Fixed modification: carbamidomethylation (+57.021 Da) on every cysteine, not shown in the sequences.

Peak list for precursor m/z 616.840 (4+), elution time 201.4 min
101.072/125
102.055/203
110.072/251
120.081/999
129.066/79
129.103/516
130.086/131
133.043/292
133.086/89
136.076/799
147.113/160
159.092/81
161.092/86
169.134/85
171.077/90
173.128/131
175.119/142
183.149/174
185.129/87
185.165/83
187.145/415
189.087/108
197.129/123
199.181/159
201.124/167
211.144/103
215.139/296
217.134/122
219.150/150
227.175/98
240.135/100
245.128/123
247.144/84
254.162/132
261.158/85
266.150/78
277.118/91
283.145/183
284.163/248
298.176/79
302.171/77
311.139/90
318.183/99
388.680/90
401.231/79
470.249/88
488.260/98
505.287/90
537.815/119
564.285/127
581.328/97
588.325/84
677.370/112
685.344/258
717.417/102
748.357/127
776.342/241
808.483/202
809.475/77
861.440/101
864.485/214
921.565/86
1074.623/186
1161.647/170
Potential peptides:
1) RPFSQCLSTIISPLFAELKEK - fairly confident
Formula: C112H182N28O32S
Monoisotopic mass: 2463.3196 Da
Intensity explained: 40%
Matched peaks:
147.113: y1
717.417: y6
864.485: y7
1074.623: y9
537.815: y9++
1161.647: y10
581.328: y10++
254.162: b2
401.231: b3
488.260: b4
388.680: b6++
129.103: y1-H2O
130.086: y1-NH3
470.249: b4-H2O
284.163: internal-LST-H2O
298.176: internal-ISP
302.171: internal-LST
101.072: immonium Q
102.055: immonium E
120.081: immonium F
133.043: immonium C(cam)

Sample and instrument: Source organism: Homo sapiens. The sample: material: peripheral blood mononuclear cells; treatment: inflammatory stimulation plus dexamethasone; extract: nuclear proteins; method: Q Exactive LC-MS/MS. Protease used: trypsin. Ion dissociation was performed by HCD.